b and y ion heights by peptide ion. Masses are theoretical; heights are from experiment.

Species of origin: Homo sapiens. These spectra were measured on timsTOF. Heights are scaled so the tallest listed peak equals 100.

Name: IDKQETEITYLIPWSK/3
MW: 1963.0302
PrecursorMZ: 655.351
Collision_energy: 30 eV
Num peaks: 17
422.706 45 b7++
517.277 100 y4
529.772 50 b9++
560.824 69 y9++
611.304 48 b10++
614.314 36 b5
630.361 34 y5
667.846 48 b11++
715.362 23 b6
743.445 35 y6
844.405 60 b7
906.508 25 y7
1007.556 56 y8
1058.536 41 b9
1120.640 22 y9
1221.600 28 b10
1334.684 21 b11

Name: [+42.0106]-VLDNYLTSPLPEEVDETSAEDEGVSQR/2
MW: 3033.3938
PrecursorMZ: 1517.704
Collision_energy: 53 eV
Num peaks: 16
390.210 100 y3
484.240 68 b4
489.278 46 y4
546.299 90 y5
647.304 83 b5
675.342 64 y6
760.388 82 b6
790.369 36 y7
861.435 49 b7
919.412 49 y8
948.467 36 b8
990.449 39 y9
1077.481 84 y10
1158.604 36 b10
1178.528 41 y11
1422.598 50 y13

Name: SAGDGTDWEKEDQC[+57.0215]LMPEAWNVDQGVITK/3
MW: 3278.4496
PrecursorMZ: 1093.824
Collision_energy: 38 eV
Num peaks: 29
248.160 56 y2
361.245 100 y3
460.313 31 y4
489.194 22 b6
517.334 23 y5
604.221 66 b7
646.257 96 b12++
710.287 55 b13++
728.875 88 y13++
760.420 50 y7
790.302 36 b8
794.395 74 y14++
846.844 52 b15++
850.937 48 y15++
859.488 51 y8
912.364 61 b16++
919.343 28 b9
960.891 36 b17++
973.531 44 y9
1025.412 59 b18++
1060.930 56 b19++
1153.970 46 b20++
1159.611 24 y10
1260.526 79 b22++
1291.507 36 b12
1396.139 50 y23++
1456.743 30 y13
1460.113 45 b26++
1587.784 20 y14

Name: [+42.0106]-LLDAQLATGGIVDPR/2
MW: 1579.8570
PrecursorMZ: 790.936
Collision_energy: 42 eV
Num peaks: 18
272.172 100 y2
384.213 50 b3
387.199 40 y3
455.250 30 b4
583.309 38 b5
599.351 26 y5
656.373 25 y6
696.393 41 b6
713.394 44 y7
767.430 31 b7
814.442 23 y8
868.477 26 b8
885.479 21 y9
998.563 35 y10
1126.621 28 y11
1197.659 16 y12
1312.686 16 y13
1425.770 12 y14

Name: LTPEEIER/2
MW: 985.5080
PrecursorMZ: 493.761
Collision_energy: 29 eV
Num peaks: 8
304.162 9 y2
417.246 11 y3
546.288 26 y4
570.277 2 b5
675.331 39 y5
683.361 6 b6
772.384 100 y6
873.431 2 y7

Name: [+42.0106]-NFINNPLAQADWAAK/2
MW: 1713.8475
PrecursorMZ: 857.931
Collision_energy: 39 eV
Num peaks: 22
289.187 32 y3
304.129 62 b2
417.213 54 b3
475.266 35 y4
531.256 37 b4
590.293 54 y5
645.299 100 b5
661.330 45 y6
742.352 82 b6
789.389 28 y7
855.436 16 b7
860.426 33 y8
926.473 19 b8
973.510 56 y9
1054.532 41 b9
1070.563 61 y10
1125.569 28 b10
1184.606 23 y11
1240.596 18 b11
1298.649 45 y12
1411.733 34 y13
1426.675 16 b12

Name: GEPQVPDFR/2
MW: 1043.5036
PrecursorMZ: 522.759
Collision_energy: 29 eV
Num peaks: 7
284.124 29 b3
322.187 39 y2
511.251 12 b5
534.267 100 y4
633.336 37 y5
761.394 22 y6
858.447 32 y7

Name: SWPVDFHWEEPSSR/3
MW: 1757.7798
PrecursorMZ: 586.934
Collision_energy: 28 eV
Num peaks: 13
274.119 53 b2
371.171 17 b3
446.236 72 y4
514.233 53 y8++
587.767 39 y9++
645.281 75 y10++
694.815 26 y11++
704.321 30 y6
743.341 100 y12++
836.381 41 y13++
890.400 26 y7
1027.459 27 y8
1289.555 23 y10

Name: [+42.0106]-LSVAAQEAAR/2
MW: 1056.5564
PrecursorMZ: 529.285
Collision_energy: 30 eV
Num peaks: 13
243.134 58 b2
246.156 55 y2
317.193 47 y3
342.202 21 b3
413.239 35 b4
446.236 38 y4
484.277 37 b5
574.294 51 y5
645.331 69 y6
716.369 100 y7
741.378 22 b7
815.437 63 y8
902.469 48 y9

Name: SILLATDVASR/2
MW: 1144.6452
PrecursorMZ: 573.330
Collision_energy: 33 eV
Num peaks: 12
262.151 27 y2
314.207 61 b3
333.188 28 y3
427.292 41 b4
432.257 42 y4
498.329 35 b5
547.283 22 y5
648.331 97 y6
714.403 19 b7
719.368 46 y7
832.452 100 y8
945.536 66 y9